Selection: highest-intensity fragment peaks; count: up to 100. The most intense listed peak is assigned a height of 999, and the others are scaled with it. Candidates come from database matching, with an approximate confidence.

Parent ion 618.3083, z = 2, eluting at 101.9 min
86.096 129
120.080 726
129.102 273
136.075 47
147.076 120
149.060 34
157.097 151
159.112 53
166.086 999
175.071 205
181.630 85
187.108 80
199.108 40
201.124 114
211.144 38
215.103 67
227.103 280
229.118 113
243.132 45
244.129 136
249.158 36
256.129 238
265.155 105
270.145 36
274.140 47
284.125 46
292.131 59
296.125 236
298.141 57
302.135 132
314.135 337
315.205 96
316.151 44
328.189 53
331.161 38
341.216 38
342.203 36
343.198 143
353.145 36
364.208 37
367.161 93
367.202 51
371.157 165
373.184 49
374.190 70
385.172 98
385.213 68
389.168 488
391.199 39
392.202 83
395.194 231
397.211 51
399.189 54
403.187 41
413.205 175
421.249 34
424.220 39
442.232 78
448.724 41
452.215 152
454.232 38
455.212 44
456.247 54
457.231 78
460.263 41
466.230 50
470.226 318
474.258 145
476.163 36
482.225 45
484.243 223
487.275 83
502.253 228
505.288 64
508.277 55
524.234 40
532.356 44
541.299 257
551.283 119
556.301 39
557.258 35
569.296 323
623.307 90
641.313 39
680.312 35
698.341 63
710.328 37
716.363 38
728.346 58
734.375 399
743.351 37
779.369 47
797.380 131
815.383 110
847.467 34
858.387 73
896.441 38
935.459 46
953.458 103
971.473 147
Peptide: SSVDLPESVGVF
ID confidence: 0.99
Chemical formula: C55H86N12O20; Error: -4.9 ppm; Explained intensity: 71%; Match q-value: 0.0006; Neutral mass: 1234.602 Da; Termini: one end was not made by the enzyme; Residues whose order the peaks leave open: P6-E7, V9-G10
Fragment assignments:
  86.096 Imm-L/I
  120.080 Imm-F
  129.102 internal-VG-CO
  147.076 a_2
  157.097 internal-VG
  159.112 internal-SV-CO
  166.086 y_1
  175.071 b_2
  187.108 internal-SV
  199.108 internal-PE-CO
  201.124 internal-DL-CO
  211.144 internal-LP
  215.103 internal-VD
  227.103 internal-PE
  229.118 internal-DL
  244.129 internal-SVG
  256.129 b_3-H2O
  265.155 y_2
  274.140 b_3
  284.125 internal-SVD-H2O
  296.125 internal-PES-H2O
  298.141 internal-ESV-H2O
  302.135 internal-SVD
  314.135 internal-PES
  316.151 internal-ESV
  328.189 internal-VDL
  343.198 internal-SVGV
  371.157 b_4-H2O
  389.168 b_4
  413.205 internal-PESV
  421.249 y_4
  455.212 internal-DLPE
  470.226 internal-PESVG
  474.258 a_5
  484.243 b_5-H2O
  502.253 b_5
  508.277 y_5
  569.296 internal-PESVGV
  710.328 b_7-H2O
  716.363 y_7-H2O
  728.346 b_7
  734.375 y_7
  797.380 b_8-H2O
  815.383 b_8
  847.467 y_8
  896.441 b_9-H2O
  953.458 b_10-H2O
  971.473 b_10

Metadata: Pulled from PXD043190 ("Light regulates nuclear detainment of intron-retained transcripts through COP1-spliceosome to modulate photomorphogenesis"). Source organism: Arabidopsis thaliana. Experimental condition: genotype: DCS2 overexpression (YFP tag); treatment: immunoprecipitation bait DCS2 (YFP tag). The protein sample was treated with trypsin for digestion. Tandem mass spectra were obtained on Orbitrap Fusion by means of HCD fragmentation.